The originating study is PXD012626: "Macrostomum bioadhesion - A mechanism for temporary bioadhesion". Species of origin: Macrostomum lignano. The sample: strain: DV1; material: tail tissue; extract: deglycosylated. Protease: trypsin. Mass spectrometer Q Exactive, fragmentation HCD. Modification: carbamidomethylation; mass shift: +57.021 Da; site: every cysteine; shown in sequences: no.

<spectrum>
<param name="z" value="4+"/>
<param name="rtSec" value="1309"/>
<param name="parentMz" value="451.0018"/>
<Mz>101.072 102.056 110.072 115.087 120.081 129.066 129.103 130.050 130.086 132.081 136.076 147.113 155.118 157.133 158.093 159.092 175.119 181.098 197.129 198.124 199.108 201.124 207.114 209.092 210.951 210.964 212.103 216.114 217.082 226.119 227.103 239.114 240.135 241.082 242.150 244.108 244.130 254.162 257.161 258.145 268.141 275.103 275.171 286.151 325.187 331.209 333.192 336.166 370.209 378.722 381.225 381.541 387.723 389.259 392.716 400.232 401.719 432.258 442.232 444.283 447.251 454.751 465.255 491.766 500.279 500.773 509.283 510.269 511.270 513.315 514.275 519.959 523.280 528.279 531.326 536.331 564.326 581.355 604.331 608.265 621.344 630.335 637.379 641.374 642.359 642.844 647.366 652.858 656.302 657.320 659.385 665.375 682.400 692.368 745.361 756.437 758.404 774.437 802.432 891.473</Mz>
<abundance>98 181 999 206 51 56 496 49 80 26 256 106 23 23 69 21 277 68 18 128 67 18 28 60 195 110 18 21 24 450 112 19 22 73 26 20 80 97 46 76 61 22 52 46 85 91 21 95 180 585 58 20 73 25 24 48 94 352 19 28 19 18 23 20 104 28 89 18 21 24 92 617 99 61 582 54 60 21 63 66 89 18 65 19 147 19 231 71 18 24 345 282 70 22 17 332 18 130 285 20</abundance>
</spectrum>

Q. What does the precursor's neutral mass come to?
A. 1799.978 Da, found by subtracting 1.00728 from the m/z and multiplying the difference by 4.

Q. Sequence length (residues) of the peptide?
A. Length: 16 residues.

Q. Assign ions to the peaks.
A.
mz,ion
101.072,imm. Q
110.072,imm. H
158.093,y1-17
175.119,y1
201.124,int VT
212.103,int PN
226.119,b2-18
227.103,b2-17
239.114,int TH
240.135,int VTG-18
244.130,b2
254.162,int PR
257.161,y2-17
258.145,int VTG
325.187,int PQV
331.209,y3
336.166,int THP
370.209,y7-17^2
378.722,y7^2
381.541,b10^3
432.258,y4
447.251,y8^2
454.751,b8^2
465.255,int PRPN
513.315,y5-18
514.275,b9-18^2
519.959,y14^3
523.280,b9^2
531.326,y5
564.326,int PRPNV
604.331,y11^2
641.374,y6-18
642.359,y6-17
652.858,y12^2
659.385,y6
665.375,int PRPNVT
756.437,y7
891.473,b8-17

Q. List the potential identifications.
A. KDPRPNVTHPQVTGVR (prob. 0.99)

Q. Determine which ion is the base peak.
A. That peak, m/z 110.072, is imm. H: the immonium ion of histidine.